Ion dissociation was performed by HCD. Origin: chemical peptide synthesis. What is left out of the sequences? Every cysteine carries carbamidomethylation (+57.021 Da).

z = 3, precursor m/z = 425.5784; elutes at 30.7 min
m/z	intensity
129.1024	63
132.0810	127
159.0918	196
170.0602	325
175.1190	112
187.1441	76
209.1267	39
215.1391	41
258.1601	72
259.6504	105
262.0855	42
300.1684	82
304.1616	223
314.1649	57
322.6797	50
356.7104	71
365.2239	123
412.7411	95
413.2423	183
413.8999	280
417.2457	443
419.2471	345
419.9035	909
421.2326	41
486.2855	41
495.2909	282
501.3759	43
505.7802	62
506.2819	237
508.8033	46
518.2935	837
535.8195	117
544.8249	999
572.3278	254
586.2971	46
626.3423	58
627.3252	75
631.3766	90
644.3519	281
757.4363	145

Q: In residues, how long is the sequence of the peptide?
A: It contains 10 residues.

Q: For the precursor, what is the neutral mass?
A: Multiplying (m/z − 1.00728) by 3 gives a neutral mass of 1273.713 Da.

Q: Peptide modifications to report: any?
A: None.

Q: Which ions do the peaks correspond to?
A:
| m/z | ion |
|---|---|
| 175.1190 | y1 +R |
| 304.1616 | y2 +E |
| 417.2457 | y3 +I |
| 209.1267 | y3(2+) |
| 518.2935 | y4 +T |
| 259.6504 | y4(2+) |
| 631.3766 | y5 +L |
| 495.2909 | y8(2+) +RTT |
| 544.8249 | y9(2+) +V |
| 644.3519 | b5 |
| 322.6797 | b5(2+) |
| 757.4363 | b6 +L |
| 486.2855 | b8(2+) +TI |
| 535.8195 | y9-H2O(2+) |
| 626.3423 | b5-H2O |
| 627.3252 | b5-NH3 |
| 314.1649 | b5-NH3(2+) |
| 421.2326 | b7-NH3(2+) |
| 258.1601 | a2 |
| 419.9035 | p-NH3(3+) |
| 187.1441 | internal-TL-CO |
| 215.1391 | internal-TL |
| 159.0918 | immonium W |

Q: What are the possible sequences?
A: WVRTTLTIER [firm]

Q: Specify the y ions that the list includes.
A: y1, y2, y3, y4, y5, y8 and y9.

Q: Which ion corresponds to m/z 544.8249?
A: m/z 544.8249 is assigned as y9(2+), that is, the last 9 residues (VRTTLTIER), charge 2+.

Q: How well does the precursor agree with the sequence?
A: Error in ppm: -0.7 (calculated m/z 425.5787).

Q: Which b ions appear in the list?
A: b5, b6 and b8.